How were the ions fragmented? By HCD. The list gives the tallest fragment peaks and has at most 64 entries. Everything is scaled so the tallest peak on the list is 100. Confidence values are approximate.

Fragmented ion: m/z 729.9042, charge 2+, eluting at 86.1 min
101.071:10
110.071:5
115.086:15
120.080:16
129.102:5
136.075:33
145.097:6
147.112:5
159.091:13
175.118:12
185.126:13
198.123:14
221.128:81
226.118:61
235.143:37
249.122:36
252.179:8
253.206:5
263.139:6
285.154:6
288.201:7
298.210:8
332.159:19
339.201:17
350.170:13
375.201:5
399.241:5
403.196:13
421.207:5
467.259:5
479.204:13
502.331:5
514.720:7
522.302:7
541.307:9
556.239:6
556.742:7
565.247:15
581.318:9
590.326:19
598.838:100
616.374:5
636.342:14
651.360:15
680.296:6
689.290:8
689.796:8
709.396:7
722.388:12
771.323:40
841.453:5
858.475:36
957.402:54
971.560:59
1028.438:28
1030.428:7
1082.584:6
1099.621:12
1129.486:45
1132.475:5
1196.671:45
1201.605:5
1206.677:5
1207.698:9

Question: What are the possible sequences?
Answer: YVPQLQNNTILR
How sure: confident

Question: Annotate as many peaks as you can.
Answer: {"175.12": "y1", "288.20": "y2", "502.33": "y4", "616.37": "y5", "858.48": "y7", "971.56": "y8", "1099.62": "y9", "1196.67": "y10", "598.84": "y10++", "263.14": "b2", "841.45": "y7-NH3", "1082.58": "y9-NH3", "541.31": "y9-H2O++", "590.33": "y10-NH3++", "235.14": "a2", "339.20": "int. PQL", "467.26": "int. PQLQ", "101.07": "imm Q", "136.08": "imm Y"}

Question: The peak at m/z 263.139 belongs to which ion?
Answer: You are looking at b2 at m/z 263.139, which corresponds to the first 2 residues (YV), charge 1+.

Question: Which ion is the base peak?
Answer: The identity of the m/z 598.838 peak is y10++: the last 10 residues (PQLQNNTILR), charge 2+.

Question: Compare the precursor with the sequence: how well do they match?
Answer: Theoretical m/z = 729.9068, thus error = -3.6 ppm.

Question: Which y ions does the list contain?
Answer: y1, y2, y4, y5, y7, y8, y9 and y10.